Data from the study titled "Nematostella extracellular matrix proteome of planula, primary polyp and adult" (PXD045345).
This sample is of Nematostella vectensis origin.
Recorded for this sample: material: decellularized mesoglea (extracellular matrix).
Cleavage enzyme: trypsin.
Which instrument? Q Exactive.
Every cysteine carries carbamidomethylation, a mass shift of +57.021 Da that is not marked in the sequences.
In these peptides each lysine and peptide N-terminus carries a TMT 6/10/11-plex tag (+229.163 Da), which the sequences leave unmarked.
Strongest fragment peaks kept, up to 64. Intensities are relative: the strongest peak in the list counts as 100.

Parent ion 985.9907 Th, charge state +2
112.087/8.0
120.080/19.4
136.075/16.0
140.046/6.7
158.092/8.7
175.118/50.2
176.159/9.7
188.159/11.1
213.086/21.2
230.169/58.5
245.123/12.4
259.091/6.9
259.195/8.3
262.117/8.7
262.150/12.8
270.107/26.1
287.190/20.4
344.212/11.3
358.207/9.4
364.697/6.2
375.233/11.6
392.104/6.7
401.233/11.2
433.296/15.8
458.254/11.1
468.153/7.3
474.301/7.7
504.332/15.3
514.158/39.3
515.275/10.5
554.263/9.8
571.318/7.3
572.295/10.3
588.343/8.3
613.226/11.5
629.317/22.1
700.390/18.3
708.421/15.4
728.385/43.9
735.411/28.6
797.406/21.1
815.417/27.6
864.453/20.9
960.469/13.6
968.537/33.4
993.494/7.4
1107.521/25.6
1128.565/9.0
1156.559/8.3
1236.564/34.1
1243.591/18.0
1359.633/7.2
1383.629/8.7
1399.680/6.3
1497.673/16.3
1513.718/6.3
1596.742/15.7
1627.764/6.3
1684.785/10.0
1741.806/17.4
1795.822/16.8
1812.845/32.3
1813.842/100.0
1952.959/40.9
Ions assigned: 175.118 [y(1)]; 262.150 [y(2)]; 375.233 [y(3)]; 474.301 [y(4)]; 588.343 [y(5)]; 735.411 [y(6)]; 864.453 [y(7)]; 993.494 [y(8)]; 1156.559 [y(9)]; 1243.591 [y(10)]; 1399.680 [y(12)]; 1513.718 [y(14)]; 1627.764 [y(16)]; 1684.785 [y(17)]; 287.190 [b(1)]; 344.212 [b(2)]; 401.233 [b(3)]; 458.254 [b(4)]; 515.275 [b(5)]; 572.295 [b(6)]; 629.317 [b(7)]; 728.385 [b(8)]; 815.417 [b(9)]; 1107.521 [b(11)]; 1236.564 [b(12)]; 1383.629 [b(13)]; 1497.673 [b(14)]; 1596.742 [b(15)]; 158.092 [y(1)-NH3]; 245.123 [y(2)-NH3]; 358.207 [y(3)-NH3]; 571.318 [y(5)-NH3]; 797.406 [b(9)-H2O]; 960.469 [b(10)-H2O]; 259.195 [a(1)]; 700.390 [a(8)]; 259.091 [int EE]; 262.117 [int FN]; 112.087 [imm R-NH3]; 120.080 [imm F]; 136.075 [imm Y]; 230.169 [intact tag]
Possible peptides:
* GGGGGGGVSYEEFNVLSR (0.99)
Formula: C82[13C]4H132N23[15N]O29 | Mass error: -1.4 ppm | Explained intensity: 60% | Source protein: EF-hand domain-containing protein (NEMVEDRAFT_v1g160849, A7RN85) | Protein positions: 744-761 | Stretches of unproven order: none